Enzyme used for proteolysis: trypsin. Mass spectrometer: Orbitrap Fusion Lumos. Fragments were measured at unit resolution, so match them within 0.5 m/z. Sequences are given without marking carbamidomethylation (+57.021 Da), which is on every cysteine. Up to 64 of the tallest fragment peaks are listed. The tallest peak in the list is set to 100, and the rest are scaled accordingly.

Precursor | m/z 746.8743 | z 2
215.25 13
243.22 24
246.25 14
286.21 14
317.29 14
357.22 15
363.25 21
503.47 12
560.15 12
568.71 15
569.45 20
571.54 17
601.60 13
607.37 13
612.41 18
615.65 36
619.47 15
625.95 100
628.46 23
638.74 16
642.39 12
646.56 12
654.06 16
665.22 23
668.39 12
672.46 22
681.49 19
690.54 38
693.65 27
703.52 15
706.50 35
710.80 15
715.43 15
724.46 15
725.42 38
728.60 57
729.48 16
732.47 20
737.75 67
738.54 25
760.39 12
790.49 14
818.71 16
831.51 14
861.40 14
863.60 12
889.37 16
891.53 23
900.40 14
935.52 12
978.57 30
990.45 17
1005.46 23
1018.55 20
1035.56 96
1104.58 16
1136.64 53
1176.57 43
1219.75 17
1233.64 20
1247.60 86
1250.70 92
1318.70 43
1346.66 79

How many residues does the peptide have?
Peptide length = 14 residues.

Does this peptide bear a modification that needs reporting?
Nope.

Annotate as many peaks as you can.
y2 = 246.25; y3 = 317.29; y5 = 503.47; y7 = 790.49; y8 = 891.53; y9 = 978.57; y10 = 1035.56; y11 = 1136.64; y12 = 1250.70; y12++ = 625.95; y13++ = 690.54; b2 = 243.22; b3 = 357.22; b7 = 703.52; b9 = 990.45; b11 = 1176.57; b12 = 1247.60; b13 = 1346.66; y6-NH3 = 642.39; y10-NH3 = 1018.55; y12-NH3 = 1233.64; a2 = 215.25; parent-H2O++ = 737.75

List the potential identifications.
#1 LENTGSTMRGEAVK | 99%

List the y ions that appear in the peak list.
y2, y3, y5, y7, y8, y9, y10, y11, y12 and y13.

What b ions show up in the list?
b2, b3, b7, b9, b11, b12 and b13.

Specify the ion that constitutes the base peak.
It is y12++ at m/z 625.95: the last 12 residues (NTGSTMRGEAVK), charge 2+.